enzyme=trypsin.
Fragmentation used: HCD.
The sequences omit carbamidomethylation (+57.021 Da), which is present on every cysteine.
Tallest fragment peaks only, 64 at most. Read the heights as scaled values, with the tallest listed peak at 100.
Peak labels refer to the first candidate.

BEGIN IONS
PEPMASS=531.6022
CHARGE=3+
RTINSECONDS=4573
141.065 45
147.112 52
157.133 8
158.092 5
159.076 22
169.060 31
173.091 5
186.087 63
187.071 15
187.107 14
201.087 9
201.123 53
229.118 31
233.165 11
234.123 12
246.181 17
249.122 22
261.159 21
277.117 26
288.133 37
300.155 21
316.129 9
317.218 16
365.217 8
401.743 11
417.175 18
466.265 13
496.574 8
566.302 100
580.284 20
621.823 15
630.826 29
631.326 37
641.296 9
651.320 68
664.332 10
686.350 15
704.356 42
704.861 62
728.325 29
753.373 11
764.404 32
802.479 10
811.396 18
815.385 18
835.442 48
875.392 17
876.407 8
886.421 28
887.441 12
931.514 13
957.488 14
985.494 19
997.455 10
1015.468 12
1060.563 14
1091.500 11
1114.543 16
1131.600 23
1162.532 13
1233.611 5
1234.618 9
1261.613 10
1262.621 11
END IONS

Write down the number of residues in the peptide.
A total of 14 residues.

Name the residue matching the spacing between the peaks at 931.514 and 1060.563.
They sit 129.049 apart, and that matches glutamate (E) (residue mass 129.043).

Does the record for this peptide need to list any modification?
None.

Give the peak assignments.
y1 (147.112), y2 (246.181), y3 (317.218), y7 (802.479), y7(2+) (401.743), y8 (931.514), y8(2+) (466.265), y9 (1060.563), y10 (1131.600), y10(2+) (566.302), y11(2+) (630.826), y12(2+) (704.356), b2 (186.087), y11-18(2+) (621.823), b2-17 (169.060), b3-17 (316.129), a2 (158.092), int. EAV (300.155), y11(2+) M+1 (631.326), y12(2+) M+1 (704.861)

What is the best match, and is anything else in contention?
ANFEAEESRLEAVK (confidence 99%)
Likely interfering peptide: GEFSM[Oxidation]EFAK, charge 2, m/z 531.23; its peaks: b2 (187.071), y3 (365.217), y5 (641.296), y6 (728.325), y7 (875.392)